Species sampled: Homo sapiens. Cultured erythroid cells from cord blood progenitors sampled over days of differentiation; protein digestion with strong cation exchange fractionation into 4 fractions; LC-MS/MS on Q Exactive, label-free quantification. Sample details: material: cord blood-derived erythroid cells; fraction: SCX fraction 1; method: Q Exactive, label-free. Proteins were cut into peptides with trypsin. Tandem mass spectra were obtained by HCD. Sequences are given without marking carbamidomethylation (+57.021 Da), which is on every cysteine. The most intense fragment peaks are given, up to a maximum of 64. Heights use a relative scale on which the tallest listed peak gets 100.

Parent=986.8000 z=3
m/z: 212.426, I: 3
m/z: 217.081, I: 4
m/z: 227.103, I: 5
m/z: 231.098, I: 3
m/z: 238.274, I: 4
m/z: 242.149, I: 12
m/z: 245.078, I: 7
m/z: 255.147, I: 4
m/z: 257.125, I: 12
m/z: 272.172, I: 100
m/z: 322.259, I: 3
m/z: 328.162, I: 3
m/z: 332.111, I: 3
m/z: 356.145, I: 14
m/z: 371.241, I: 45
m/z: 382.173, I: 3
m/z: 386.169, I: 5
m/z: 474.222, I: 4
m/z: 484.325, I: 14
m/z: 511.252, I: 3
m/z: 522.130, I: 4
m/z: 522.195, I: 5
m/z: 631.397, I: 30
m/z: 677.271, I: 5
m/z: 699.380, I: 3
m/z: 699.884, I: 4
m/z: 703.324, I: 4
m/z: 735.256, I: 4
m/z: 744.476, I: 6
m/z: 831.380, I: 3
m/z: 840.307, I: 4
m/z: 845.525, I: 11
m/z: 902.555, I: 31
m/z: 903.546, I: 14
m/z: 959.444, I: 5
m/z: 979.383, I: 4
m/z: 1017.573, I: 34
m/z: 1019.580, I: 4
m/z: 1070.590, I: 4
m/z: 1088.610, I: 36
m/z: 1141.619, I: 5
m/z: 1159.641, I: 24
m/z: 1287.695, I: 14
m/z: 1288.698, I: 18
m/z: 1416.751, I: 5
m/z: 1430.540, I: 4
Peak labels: y2 +PR (272.172); y3 +V (371.241); y4 +L (484.325); y5 +F (631.397); y6 +I (744.476); y7 +T (845.525); y8 +G (902.555); y9 +D (1017.573); y10 +A (1088.610); y11 +A (1159.641); y12 +Q (1287.695); b2 +DE (245.078); b3 +S (332.111); b8 (840.307); y2-NH3 (255.147); y10-H2O (1070.590); y11-H2O (1141.619); y13-H2O 2+ (699.380); y13-NH3 2+ (699.884); b7-H2O (735.256); a2 (217.081); internal PE (227.103); internal LQ (242.149); internal QQ (257.125); internal QQA (328.162); internal PEE (356.145); internal QAAD (386.169); y12 isotope (1288.698)
ID: DESGNSYSPEEYALQQAADGTIFLVPR at M+1 (prob. 0.80); or DESGNSYSPEEYALQQ[Deamidated]AADGTIFLVPR (prob. 0.05); or anything else (prob. 0.15)
Protein match: Transcription factor NF-E2 45 kDa subunit (NFE2, Q16621)
Location: 339-365
Measured neutral mass: 2957.378 Da (M+1 peak)